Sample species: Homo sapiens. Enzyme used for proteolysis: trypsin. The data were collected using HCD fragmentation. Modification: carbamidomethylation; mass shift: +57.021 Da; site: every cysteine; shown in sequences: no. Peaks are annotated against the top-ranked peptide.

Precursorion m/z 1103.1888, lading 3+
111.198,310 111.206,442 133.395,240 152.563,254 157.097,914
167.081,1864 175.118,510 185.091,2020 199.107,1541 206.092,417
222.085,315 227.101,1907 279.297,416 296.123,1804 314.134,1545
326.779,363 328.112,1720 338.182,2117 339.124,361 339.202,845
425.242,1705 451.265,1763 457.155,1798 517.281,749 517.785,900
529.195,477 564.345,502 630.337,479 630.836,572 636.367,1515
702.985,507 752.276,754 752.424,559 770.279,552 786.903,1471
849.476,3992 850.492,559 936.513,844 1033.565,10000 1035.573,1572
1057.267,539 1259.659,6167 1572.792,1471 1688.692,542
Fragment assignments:
175.118 y1 +R
338.182 y2 +Y
451.265 y3 +I
564.345 y4 +L
752.424 y6 +ST
849.476 y7 +P
425.242 y7++
936.513 y8 +S
1033.565 y9 +P
517.281 y9++
1259.659 y11 +PE
630.337 y11++
1572.792 y14 +PSE
786.903 y14++
636.367 b6
157.097 internal-PS-CO
167.081 internal-PS-H2O
185.091 internal-PS
199.107 internal-TP
227.101 internal-PE
296.123 internal-TPD-H2O
314.134 internal-TPD
328.112 internal-PDD
339.202 internal-PLQ
457.155 internal-PDDE
517.785 y9++ 13C
630.836 y11++ 13C
Likeliest peptide: IPSPLQPEMQGTPDDEPSEPEPSPSTLIYR (fairly high, 90%)
Mods: none | Monoisotopic mass: 3306.5602 Da | Mass error: -4.7 ppm | Bond coverage: 11 of 29 | From protein: Protein lin-37 homolog (LIN37, Q96GY3) | Position in protein: 180-209